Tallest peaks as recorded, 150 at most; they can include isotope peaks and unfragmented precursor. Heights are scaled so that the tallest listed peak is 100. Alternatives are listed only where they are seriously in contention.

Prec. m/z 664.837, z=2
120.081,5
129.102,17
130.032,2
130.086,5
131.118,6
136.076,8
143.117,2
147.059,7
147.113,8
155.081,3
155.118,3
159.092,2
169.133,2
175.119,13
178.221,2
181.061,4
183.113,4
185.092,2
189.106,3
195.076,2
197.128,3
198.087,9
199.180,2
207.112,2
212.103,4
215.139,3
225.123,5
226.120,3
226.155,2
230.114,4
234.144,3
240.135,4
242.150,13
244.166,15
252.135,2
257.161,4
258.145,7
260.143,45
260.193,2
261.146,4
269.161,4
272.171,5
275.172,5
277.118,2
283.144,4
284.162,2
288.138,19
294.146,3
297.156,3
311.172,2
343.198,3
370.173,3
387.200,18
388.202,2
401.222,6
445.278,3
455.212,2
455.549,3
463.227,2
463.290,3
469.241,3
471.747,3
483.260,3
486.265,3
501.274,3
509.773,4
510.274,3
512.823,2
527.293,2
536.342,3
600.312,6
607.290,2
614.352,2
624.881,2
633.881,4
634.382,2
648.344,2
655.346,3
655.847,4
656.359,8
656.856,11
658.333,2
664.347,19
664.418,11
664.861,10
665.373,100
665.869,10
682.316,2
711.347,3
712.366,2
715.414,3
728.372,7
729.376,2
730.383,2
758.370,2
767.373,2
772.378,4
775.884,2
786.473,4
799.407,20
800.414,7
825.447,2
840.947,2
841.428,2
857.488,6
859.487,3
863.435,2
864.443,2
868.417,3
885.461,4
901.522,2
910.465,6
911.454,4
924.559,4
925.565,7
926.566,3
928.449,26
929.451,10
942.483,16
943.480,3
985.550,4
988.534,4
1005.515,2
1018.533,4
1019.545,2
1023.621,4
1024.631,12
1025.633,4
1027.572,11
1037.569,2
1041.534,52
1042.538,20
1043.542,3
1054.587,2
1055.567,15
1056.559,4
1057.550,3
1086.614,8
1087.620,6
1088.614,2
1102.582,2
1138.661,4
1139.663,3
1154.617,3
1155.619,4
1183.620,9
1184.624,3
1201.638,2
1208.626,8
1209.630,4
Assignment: C[Propionamide]ILEAQNVPDR
Confidence: 0.90
Modified residues: propionamide on C1 | Molecular formula: C55H93N17O19S | Theoretical neutral mass: 1327.6554 Da | Share of listed intensity explained: 31% | Bond coverage: 9 of 10 | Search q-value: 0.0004 | Protein's organism: Homo sapiens | Observed mass: 1327.659 Da
Peak assignments:
mz,ion
147.059,a(1)
175.119,y(1)
260.143,a(2)
261.146,a(2) 13C
288.138,b(2)
311.172,internal-NVP
370.173,y(3)-NH3
387.200,y(3)
388.202,y(3) 13C
401.222,b(3)
469.241,y(4)-NH3
486.265,y(4)
600.312,y(5)
711.347,b(6)-H2O
728.372,y(6)
729.376,y(6) 13C
799.407,y(7)
800.414,y(7) 13C
928.449,y(8)
929.451,y(8) 13C
1041.534,y(9)
1042.538,y(9) 13C
1043.542,y(9) 13C2
1154.617,y(10)
1155.619,y(10) 13C

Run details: The sample material stems from Homo sapiens. Sample details: strain: HEK-293T; material: cells; genotype: Flag empty vector; treatment: anti-Flag immunoprecipitation; time: 48 h after transfection; extract: Flag M2-agarose pull-down, SDS-PAGE. The peptides come from proteins digested with trypsin. Instrument: Orbitrap Fusion Lumos (fragmentation by HCD).